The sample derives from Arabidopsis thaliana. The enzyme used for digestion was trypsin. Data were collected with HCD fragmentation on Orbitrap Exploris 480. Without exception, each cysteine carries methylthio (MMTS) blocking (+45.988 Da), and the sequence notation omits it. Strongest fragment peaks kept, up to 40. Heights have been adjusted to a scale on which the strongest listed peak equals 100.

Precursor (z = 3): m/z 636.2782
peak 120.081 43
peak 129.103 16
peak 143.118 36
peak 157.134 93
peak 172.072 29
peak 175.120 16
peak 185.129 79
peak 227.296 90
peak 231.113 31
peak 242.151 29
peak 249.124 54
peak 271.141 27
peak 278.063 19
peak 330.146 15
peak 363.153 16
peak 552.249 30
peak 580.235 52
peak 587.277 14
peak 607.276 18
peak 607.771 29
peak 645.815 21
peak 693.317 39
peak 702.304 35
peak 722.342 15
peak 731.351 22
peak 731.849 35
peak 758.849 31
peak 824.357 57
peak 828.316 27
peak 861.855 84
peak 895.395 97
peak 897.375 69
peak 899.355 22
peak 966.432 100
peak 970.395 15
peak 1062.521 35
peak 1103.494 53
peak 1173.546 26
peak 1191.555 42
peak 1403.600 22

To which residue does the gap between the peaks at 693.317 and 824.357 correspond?
Gap: 131.040 | Match: methionine (M) | Residue mass: 131.040

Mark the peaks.
y(1): 175.120
y(5): 580.235
y(6): 693.317
y(7): 824.357
y(8): 895.395
y(9): 966.432
y(10): 1103.494
y(10)^2: 552.249
y(13): 1403.600
y(13)^2: 702.304
y(14)^2: 758.849
y(16)^2: 861.855
y(17)^2: 897.375
b(2): 185.129
b(3): 242.151
a(2): 157.134
internal-AGC: 278.063

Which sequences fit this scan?
IAGCLGDQHAAMLGQACR
Confidence in the match: 0.99